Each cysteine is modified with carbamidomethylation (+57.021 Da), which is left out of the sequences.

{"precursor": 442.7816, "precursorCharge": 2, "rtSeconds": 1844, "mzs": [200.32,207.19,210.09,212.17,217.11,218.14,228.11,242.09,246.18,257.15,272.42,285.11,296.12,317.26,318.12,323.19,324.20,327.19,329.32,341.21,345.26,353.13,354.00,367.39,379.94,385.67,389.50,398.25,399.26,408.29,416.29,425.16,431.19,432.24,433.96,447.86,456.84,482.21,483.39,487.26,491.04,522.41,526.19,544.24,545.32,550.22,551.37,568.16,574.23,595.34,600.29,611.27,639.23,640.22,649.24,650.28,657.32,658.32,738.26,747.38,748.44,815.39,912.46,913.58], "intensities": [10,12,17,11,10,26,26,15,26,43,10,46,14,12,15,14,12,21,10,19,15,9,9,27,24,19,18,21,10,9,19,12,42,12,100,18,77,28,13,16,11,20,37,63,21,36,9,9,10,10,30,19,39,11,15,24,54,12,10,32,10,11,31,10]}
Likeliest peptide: QVILNVAK
Match confidence: 0.99
Modifications: none; Theoretical neutral mass: 883.5491 Da; Matched intensity: 37%; Backbone bonds with an ion: 6 of 7; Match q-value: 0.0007; Precursor neutral mass: 883.549 Da; Order taken from the database: Q1-V2
Annotation:
433.96  precursor-18^2
544.24  y5
657.32  y6
431.19  y4
550.22  b5-18
228.11  b2
218.14  y2
650.28  b6-17
545.32  y5+i
341.21  b3
210.09  b2-18
323.19  b3-18
658.32  y6+i
432.24  y4+i
317.26  y3
738.26  b7
329.32  y6^2
551.37  b5-18+i
568.16  b5

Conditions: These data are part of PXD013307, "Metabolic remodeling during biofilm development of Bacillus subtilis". This one is from Bacillus subtilis subsp. subtilis NCIB 3610 = ATCC 6051 = DSM 10. Conditions of this sample: strain: NCIB 3610; material: pellicle biofilm cells; time: 28 h. Proteolysis was carried out with trypsin. Fragmentation: HCD. Fragment m/z values are accurate only to about 0.5.